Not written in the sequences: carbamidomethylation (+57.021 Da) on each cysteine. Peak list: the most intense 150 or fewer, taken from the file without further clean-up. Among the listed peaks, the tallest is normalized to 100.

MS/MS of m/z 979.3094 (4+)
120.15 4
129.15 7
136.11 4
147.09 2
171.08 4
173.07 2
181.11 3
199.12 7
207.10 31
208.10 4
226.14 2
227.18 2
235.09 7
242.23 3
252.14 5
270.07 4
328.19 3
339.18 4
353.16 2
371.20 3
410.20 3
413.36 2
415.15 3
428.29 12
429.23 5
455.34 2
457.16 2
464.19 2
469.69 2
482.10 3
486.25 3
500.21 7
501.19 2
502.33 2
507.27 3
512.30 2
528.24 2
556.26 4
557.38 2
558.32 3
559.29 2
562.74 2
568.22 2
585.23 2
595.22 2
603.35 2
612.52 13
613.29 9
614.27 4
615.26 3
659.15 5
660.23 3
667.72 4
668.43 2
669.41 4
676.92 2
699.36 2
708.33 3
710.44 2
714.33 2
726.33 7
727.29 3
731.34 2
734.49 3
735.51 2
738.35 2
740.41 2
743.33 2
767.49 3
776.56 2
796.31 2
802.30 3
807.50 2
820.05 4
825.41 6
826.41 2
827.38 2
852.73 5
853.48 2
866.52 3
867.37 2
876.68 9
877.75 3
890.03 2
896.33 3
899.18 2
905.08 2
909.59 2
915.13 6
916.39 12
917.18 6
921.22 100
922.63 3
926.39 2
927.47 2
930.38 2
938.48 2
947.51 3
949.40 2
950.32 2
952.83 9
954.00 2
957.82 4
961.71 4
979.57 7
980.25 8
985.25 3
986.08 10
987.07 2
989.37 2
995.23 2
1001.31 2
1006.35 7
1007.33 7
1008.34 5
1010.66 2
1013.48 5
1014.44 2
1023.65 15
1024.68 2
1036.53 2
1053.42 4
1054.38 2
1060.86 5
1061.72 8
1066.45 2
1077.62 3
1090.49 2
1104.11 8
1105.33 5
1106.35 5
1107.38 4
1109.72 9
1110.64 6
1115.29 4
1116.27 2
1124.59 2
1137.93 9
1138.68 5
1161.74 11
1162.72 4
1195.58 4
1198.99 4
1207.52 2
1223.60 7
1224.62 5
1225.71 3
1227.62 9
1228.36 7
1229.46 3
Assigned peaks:
m/z 428.29: y4
m/z 669.41: y6 +LK
m/z 612.52: y11²⁺
m/z 876.68: y24³⁺
m/z 952.83: y26³⁺ +LD
m/z 1023.65: y28³⁺ +IV
m/z 1137.93: y31³⁺ +TEI
m/z 1161.74: y32³⁺ +A
m/z 1227.62: y34³⁺ +PT
m/z 235.09: b2 +SF
m/z 207.10: a2
m/z 120.15: imm F
m/z 429.23: y4 M+1
Candidates, best first: {"SFPTATEIIVLDAPLKPAIKEEVVEPLSQELKPALK": 0.99}
Theoretical neutral mass: 3913.2068 Da
Matched intensity: 19%
Residues the ladder does not order: S1-F2, P3-T4, T6-I8, I9-V10, L11-D12, A13-E25, P26-E30, L31-K32, P33-K36

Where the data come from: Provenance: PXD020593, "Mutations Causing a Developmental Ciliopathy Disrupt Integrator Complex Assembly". The study covers Drosophila melanogaster and Homo sapiens. Sample conditions: strain: S2. The proteins were cleaved with trypsin. Measured on Orbitrap Fusion. Fragment masses are of low resolution, good to about 0.5 m/z.